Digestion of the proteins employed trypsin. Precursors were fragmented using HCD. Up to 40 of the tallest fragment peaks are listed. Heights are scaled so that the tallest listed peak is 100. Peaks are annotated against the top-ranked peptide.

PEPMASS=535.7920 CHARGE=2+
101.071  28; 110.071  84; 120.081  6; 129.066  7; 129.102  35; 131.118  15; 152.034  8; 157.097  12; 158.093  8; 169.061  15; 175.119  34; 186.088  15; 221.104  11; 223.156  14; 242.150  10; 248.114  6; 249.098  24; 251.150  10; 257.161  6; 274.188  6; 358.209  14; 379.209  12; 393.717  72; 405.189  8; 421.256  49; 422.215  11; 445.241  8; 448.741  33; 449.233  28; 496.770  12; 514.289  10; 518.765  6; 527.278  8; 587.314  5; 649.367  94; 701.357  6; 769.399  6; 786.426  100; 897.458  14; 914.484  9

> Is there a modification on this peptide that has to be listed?
Yes, this peptide carries carbamylation on the N-terminus.

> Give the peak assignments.
101.071: Q immonium; 110.071: H immonium; 120.081: F immonium; 129.102: a(1); 157.097: b(1); 158.093: y(1)-NH3; 175.119: y(1); 223.156: internal-HI-CO; 251.150: internal-HI; 257.161: a(2); 274.188: y(2); 379.209: internal-QHI; 393.717: y(6)++; 405.189: b(3)-NH3; 421.256: y(3); 422.215: b(3); 449.233: y(7)-NH3++; 527.278: p-NH3++; 649.367: y(5); 769.399: y(6)-NH3; 786.426: y(6); 897.458: y(7)-NH3; 914.484: y(7)

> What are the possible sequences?
(carb)-LQHIDFVR (0.90)

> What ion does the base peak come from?
It is y(6) at m/z 786.426: the last 6 residues (HIDFVR), charge 1+.

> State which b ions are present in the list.
b1 and b3.